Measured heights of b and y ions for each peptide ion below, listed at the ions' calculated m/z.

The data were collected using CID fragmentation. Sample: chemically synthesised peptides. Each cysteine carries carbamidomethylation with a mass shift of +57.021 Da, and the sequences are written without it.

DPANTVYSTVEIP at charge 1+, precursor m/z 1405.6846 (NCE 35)
761.346, 1% [b7];
848.378, 1% [b8];
1048.495, 3% [b10];
1177.537, 13% [b11];
1290.621, 100% [b12]

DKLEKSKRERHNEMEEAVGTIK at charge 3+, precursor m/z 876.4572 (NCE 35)
260.197, 4% [y2];
357.213, 2% [b3];
361.245, 4% [y3];
418.266, 15% [y4];
486.256, 6% [b4];
517.334, 6% [y5];
588.372, 17% [y6];
614.351, 6% [b5];
635.865, 17% [b10++];
679.324, 6% [y12++];
704.394, 38% [b11++];
717.414, 12% [y7];
757.375, 52% [y13++];
761.416, 12% [b12++];
821.896, 63% [y14++];
825.937, 52% [b13++];
829.478, 8% [b7];
846.457, 6% [y8];
891.457, 10% [b14++];
899.947, 8% [y15++];
955.979, 42% [b15++];
963.994, 8% [y16++];
977.497, 19% [y9];
985.579, 8% [b8];
1007.510, 15% [y17++];
1020.500, 65% [b16++];
1056.019, 71% [b17++];
1071.558, 35% [y18++];
1105.553, 94% [b18++];
1106.540, 42% [y10];
1114.621, 21% [b9];
1134.063, 60% [b19++];
1136.079, 15% [y19++];
1184.587, 69% [b20++];
1192.621, 19% [y20++];
1220.583, 17% [y11];
1241.129, 100% [b21++];
1270.723, 4% [b10];
1357.642, 10% [y12]

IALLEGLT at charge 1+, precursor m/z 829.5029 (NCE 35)
298.213, 2% [b3];
411.297, 3% [b4];
419.214, 3% [y4];
532.298, 5% [y5];
540.339, 9% [b5];
597.361, 40% [b6];
645.382, 5% [y6];
710.445, 100% [b7]

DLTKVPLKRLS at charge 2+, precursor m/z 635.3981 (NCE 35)
229.118, 2% [b2];
330.166, 6% [b3];
357.237, 2% [y6++];
375.235, 3% [y3];
406.771, 1% [y7++];
458.261, 7% [b4];
470.819, 6% [y8++];
503.330, 3% [y4];
521.343, 13% [y9++];
526.335, 4% [b9++];
557.329, 26% [b5];
577.885, 22% [y10++];
582.877, 18% [b10++];
616.414, 9% [y5];
713.467, 100% [y6];
767.466, 2% [b7];
812.535, 27% [y7];
895.561, 1% [b8];
940.630, 5% [y8];
1041.678, 2% [y9]